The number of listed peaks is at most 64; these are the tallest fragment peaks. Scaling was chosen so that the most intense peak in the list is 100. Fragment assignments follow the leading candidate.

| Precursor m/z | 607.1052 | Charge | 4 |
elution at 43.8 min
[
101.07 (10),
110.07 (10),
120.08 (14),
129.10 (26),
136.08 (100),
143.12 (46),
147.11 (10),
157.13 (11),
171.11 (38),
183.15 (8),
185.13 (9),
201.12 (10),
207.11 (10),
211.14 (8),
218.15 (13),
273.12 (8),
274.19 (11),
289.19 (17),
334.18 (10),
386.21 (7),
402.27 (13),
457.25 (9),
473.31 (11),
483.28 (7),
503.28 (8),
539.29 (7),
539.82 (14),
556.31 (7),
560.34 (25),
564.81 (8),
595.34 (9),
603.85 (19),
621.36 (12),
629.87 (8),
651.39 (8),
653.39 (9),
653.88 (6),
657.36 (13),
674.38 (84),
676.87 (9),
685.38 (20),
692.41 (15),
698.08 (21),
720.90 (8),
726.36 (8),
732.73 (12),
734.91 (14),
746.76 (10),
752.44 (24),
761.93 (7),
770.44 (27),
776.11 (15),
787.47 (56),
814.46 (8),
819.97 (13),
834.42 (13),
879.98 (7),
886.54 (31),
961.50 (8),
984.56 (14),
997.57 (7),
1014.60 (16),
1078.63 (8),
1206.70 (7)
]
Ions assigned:
147.11: y1
218.15: y2
289.19: y3
402.27: y4
473.31: y5
560.34: y6
674.38: y7
787.47: y8
886.54: y9
1014.60: y10
698.08: y20 3+
752.44: y21 3+
776.11: y22 3+
171.11: b2
334.18: b3
984.56: b9
770.44: b14 2+
819.97: b15 2+
129.10: y1-H2O
201.12: y2-NH3
997.57: y10-NH3
761.93: b14-NH3 2+
143.12: a2
157.13: AL-CO internal
183.15: PI-CO internal
185.13: AL internal
211.14: PI internal
273.12: NSA internal
651.39: PIRANV internal
101.07: imm Q
136.08: imm Y
Ranked matches:
1. VAYPIRANVKDALQVLNSALAAK, high
Modifications: none | Elemental formula: C109H185N31O31 | Calculated monoisotopic mass: 2424.3853 Da | Intensity explained: 68% | Cleavages seen: 14 of 22 | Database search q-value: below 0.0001 | Residues the ladder does not order: P4-V9, K10-L13

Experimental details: Taxonomy: Akkermansia muciniphila ATCC BAA-835. Sample details: strain: MucT (ATCC BAA-835); material: cells; medium: basal medium; treatment: vehicle control; time: 12 h. Digested with trypsin. For these measurements the instrument was Orbitrap Exploris 480 and fragmentation was done by HCD.